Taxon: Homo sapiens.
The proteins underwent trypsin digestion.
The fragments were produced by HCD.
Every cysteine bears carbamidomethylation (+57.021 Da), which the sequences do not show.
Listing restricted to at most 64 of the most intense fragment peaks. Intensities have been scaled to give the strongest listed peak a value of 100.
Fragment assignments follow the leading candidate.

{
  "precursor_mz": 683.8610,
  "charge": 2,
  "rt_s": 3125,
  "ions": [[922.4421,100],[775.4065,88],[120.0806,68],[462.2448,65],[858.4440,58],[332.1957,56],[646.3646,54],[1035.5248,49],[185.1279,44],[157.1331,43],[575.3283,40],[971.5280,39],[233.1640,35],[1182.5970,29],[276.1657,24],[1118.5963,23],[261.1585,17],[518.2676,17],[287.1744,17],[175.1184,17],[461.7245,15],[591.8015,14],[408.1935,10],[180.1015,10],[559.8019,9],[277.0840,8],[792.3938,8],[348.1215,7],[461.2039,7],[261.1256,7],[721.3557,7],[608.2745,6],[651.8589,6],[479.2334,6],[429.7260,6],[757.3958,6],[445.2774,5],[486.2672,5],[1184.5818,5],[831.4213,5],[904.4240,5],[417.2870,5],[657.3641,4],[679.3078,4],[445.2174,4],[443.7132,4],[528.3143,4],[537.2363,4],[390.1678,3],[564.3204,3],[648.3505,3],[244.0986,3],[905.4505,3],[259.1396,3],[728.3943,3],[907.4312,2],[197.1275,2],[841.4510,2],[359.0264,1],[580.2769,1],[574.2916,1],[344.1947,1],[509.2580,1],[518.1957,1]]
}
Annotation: 175.1184 y1, 276.1657 y2, 462.2448 y3, 575.3283 y4, 646.3646 y5, 775.4065 y6, 922.4421 y7, 461.7245 y7²⁺, 1035.5248 y8, 518.2676 y8²⁺, 1182.5970 y9, 591.8015 y9²⁺, 185.1279 b2, 332.1957 b3, 445.2774 b4, 721.3557 b6, 792.3938 b7, 259.1396 y2-NH3, 445.2174 y3-NH3, 757.3958 y6-H2O, 858.4440 y7-CH4SO, 904.4240 y7-H2O, 429.7260 y7-CH4SO²⁺, 971.5280 y8-CH4SO, 486.2672 y8-CH4SO²⁺, 509.2580 y8-H2O²⁺, 1118.5963 y9-CH4SO, 559.8019 y9-CH4SO²⁺, 528.3143 b5-CH4SO, 728.3943 b7-CH4SO, 157.1331 a2, 417.2870 a4, 651.8589 parent-CH4SO²⁺, 233.1640 int. LF-CO, 261.1256 int. LM(ox), 261.1585 int. LF, 277.0840 int. M(ox)E, 348.1215 int. M(ox)EA, 390.1678 int. LM(ox)E, 408.1935 int. FLM(ox), 461.2039 int. LM(ox)EA, 537.2363 int. FLM(ox)E, 120.0806 F immonium
Sequences that fit: {"ALFLM(ox)EAIWTR": "firm"}
PTMs: oxidation on M5
Calculated monoisotopic mass: 1365.7115 Da
Intensity explained: 92%
Backbone bonds with an ion: 9 of 10
Source protein: Trans-1,2-dihydrobenzene-1,2-diol dehydrogenase (DHDH, Q9UQ10)
Position in protein: 117-127
Organism: Homo sapiens
Measured neutral mass: 1365.707 Da